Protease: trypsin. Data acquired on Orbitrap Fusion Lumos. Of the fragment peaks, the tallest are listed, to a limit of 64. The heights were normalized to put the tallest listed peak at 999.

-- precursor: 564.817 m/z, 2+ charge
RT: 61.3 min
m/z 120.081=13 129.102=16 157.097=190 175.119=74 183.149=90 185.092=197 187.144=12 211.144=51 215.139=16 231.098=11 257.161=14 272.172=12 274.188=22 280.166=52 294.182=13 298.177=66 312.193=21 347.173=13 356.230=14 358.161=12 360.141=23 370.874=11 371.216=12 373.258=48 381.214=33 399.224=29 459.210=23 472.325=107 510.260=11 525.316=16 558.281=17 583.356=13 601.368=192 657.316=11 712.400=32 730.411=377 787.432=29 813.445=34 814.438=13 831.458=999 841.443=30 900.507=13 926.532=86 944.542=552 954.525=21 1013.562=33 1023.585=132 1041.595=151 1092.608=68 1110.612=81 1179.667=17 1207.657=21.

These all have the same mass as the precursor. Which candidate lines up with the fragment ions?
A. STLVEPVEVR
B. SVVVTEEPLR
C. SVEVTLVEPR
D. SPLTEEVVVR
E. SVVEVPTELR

Option: D; peptide: SPLTEEVVVR.

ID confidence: 0.99
What each peak is:
mz,ion
175.119,y1 +R
274.188,y2 +V
373.258,y3 +V
472.325,y4 +V
601.368,y5 +E
730.411,y6 +E
831.458,y7 +T
944.542,y8 +L
1041.595,y9 +P
185.092,b2 +SP
298.177,b3 +L
399.224,b4 +T
657.316,b6 +EE
954.525,b9 +VVV
257.161,y2-NH3
356.230,y3-NH3
583.356,y5-H2O
712.400,y6-H2O
813.445,y7-H2O
814.438,y7-NH3
926.532,y8-H2O
1023.585,y9-H2O
280.166,b3-H2O
381.214,b4-H2O
510.260,b5-H2O
157.097,a2
183.149,int(PL-CO)
187.144,int(LT-CO)
211.144,int(PL)
215.139,int(LT)
231.098,int(TE)
294.182,int(PLT-H2O)
312.193,int(PLT)
358.161,int(EEV)
360.141,int(TEE)
459.210,int(TEEV)